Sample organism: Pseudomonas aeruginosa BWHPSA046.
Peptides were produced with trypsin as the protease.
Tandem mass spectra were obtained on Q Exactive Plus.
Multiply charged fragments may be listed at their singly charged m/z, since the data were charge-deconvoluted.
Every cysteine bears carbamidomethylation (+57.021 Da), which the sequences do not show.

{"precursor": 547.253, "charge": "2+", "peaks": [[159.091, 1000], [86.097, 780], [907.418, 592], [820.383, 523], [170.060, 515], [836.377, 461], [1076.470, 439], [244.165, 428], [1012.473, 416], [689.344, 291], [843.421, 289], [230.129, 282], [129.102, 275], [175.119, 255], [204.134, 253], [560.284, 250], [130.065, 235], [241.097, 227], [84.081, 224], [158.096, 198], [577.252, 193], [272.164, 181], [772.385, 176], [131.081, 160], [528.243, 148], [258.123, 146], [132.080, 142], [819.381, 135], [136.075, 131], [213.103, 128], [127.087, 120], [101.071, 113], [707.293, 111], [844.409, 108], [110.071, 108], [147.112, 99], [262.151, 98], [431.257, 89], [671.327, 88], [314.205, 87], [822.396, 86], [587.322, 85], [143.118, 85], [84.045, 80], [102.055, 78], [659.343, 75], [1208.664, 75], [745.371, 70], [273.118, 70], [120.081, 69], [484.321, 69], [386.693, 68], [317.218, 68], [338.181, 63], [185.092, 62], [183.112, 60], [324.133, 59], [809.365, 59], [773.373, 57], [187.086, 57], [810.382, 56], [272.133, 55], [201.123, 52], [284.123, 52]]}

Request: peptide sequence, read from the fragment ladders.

The precursor ion at m/z 547.253 carries charge 2+, so its neutral mass is 1092.491 Da.

The y series is read from the C-terminus and starts from water plus a proton (19.018):
y1 147.112: +128.094 = K
y2 204.134: +57.022 = G
y3 317.218: +113.084 = L/I
y4 431.257: +114.039 = N
y6 689.344: +258.087 = maybe E + E
y7 836.377: +147.033 = M(+15.99)
y8 907.418: +71.041 = A
Remainder from the last y ion to MH+: 186.08 = W

These singly charged ions give only part of the sequence: WAM(ox)[258.087 Da]NLGK. Leu and Ile weigh the same, so both are written L.

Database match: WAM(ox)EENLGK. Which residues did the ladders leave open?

258.087 Da is EE, whose residues add up to 258.085.
Its calculated mass is 1092.491 Da, and the precursor gives 1092.491.

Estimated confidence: high, 99%
Fragment ions: y1 (147.112), y2 (204.134), y3 (317.218), y4 (431.257), y6 (689.344), y7 (836.377), y8 (907.418), b2 (258.123), y1-18 (129.102), y6-18 (671.327), y7-64 (772.385), y8-64 (843.421), a2 (230.129), Imm-E-18 (84.045), Imm-K-17 (84.081), Imm-L/I (86.097), Imm-E (102.055), Imm-W (159.091)